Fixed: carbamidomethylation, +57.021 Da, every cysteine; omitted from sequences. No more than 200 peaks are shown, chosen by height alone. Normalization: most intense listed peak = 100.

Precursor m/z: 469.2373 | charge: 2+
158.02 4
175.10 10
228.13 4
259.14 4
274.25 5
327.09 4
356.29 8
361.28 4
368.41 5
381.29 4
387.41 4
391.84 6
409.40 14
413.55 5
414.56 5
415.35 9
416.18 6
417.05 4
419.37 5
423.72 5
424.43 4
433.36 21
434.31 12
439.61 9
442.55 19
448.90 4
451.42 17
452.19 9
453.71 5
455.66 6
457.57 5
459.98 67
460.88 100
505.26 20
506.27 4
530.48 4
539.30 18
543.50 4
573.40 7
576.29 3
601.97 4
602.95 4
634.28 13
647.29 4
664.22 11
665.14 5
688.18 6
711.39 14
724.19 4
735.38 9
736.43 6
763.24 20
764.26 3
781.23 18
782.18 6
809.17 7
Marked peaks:
175.10  y1 +R
274.25  y2 +V
505.26  y4 +AC
634.28  y5 +E
781.23  y6 +F
433.36  b3 +RFE
664.22  b5 +AC
763.24  b6 +V
158.02  y1-NH3
415.35  b3-H2O
647.29  b5-NH3
735.38  a6
459.98  parent-H2O^2+
506.27  y4 isotope
665.14  b5 isotope
782.18  y6 isotope
Candidate sequences:
#1 RFEACVR: confident, 99%
Formula: C39H64N14O11S
Monoisotopic mass: 936.4600 Da
Precursor error: +0.1 ppm
Intensity explained: 38%
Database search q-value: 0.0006
Precursor neutral mass: 936.460 Da
Stretches of unproven order: A4-C5

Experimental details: The origin of the sample is Oryza sativa. Recorded for this sample: material: undifferentiated cultured cells; extract: tryptic digest. Proteolysis: trypsin. The measurements were made on LTQ Orbitrap. Expect fragment mass errors of up to 0.5 m/z.